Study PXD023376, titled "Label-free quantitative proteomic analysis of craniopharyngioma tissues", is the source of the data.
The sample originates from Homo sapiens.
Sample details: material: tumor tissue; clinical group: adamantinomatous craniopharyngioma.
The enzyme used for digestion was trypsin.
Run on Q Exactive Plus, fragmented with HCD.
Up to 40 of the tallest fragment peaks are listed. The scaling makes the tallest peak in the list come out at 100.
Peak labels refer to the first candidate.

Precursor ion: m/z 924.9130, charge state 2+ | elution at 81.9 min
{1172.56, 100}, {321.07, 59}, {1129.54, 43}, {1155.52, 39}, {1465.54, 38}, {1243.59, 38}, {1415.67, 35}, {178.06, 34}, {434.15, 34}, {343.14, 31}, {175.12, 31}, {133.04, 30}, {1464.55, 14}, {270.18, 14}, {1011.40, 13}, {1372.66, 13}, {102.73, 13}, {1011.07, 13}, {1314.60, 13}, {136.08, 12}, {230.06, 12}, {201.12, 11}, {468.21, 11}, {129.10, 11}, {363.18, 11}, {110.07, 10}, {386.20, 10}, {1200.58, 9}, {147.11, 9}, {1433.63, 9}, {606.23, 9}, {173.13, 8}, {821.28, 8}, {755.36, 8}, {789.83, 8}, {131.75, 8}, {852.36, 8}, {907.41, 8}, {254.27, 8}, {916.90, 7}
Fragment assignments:
175.12 y1
755.36 y6
1172.56 y9
1243.59 y10
1314.60 y11
1415.67 y12
321.07 b2
434.15 b3
606.23 b5
1155.52 y9-NH3
133.04 a1
173.13 IS-CO internal
201.12 IS internal
136.08 immonium Y
Possible identities:
1. C[+57.0215]C[+57.0215]ITAAPYR[+0.9840]GISC[+57.0215]YR | good
Modifications: carbamidomethylation on C1, carbamidomethylation on C2, citrullination on R9 and carbamidomethylation on C13
Calculated monoisotopic mass: 1847.8117 Da
Share of listed intensity explained: 53%
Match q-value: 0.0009
Precursor neutral mass: 1847.811 Da
Residues the ladder does not order: P7-R9, G10-Y14